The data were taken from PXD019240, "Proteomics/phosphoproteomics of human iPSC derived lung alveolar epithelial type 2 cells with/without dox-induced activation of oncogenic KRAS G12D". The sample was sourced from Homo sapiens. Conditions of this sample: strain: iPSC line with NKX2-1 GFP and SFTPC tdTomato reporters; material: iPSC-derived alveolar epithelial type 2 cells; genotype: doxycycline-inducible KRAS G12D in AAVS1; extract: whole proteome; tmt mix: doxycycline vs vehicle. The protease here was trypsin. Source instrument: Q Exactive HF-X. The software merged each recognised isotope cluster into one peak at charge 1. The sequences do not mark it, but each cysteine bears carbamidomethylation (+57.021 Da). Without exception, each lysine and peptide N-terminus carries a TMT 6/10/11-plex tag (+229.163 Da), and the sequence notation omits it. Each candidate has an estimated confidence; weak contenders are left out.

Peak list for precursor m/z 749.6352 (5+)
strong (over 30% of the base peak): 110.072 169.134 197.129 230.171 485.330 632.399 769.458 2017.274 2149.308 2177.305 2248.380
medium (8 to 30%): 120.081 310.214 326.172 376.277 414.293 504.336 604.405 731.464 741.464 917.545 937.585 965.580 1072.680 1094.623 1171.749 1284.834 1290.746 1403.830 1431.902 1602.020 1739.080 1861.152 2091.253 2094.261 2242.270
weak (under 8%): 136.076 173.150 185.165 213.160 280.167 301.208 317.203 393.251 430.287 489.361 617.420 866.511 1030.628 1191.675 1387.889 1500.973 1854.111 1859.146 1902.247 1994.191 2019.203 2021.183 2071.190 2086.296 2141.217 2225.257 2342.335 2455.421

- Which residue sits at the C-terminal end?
  K, that is, lysine.

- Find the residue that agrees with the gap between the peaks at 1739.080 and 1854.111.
  They sit 115.031 apart, and that matches aspartate (D) (residue mass 115.027).

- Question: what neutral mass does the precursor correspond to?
  M = (m/z − 1.00728) × 5 = 3743.140 Da.

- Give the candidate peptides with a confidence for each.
  * ALAFHPVEPVLVTASEDHTLKLWNLQK (99%)

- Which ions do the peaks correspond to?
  [(376.277, "y1"), (504.336, "y2"), (617.420, "y3"), (731.464, "y4"), (917.545, "y5"), (1030.628, "y6"), (1387.889, "y7"), (1500.973, "y8"), (1602.020, "y9"), (1739.080, "y10"), (1854.111, "y11"), (2141.217, "y14"), (2242.270, "y15"), (301.208, "b1"), (414.293, "b2"), (485.330, "b3"), (632.399, "b4"), (769.458, "b5"), (866.511, "b6"), (965.580, "b7"), (1094.623, "b8"), (1191.675, "b9"), (1290.746, "b10"), (1403.830, "b11"), (2225.257, "y15-NH3"), (604.405, "a4"), (741.464, "a5"), (937.585, "a7"), (169.134, "int PV-CO"), (185.165, "int VL-CO"), (197.129, "int PV"), (213.160, "int VL"), (310.214, "int PVL"), (326.172, "int PVE"), (110.072, "imm. H"), (120.081, "imm. F"), (230.171, "tag ion")]

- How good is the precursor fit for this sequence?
  Since the calculated m/z is 749.6349, the error works out to +0.4 ppm.

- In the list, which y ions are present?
  y1, y2, y3, y4, y5, y6, y7, y8, y9, y10, y11, y14 and y15.

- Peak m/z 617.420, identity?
  Assignment for m/z 617.420: y3, i.e. the last 3 residues (LQK), charge 1+.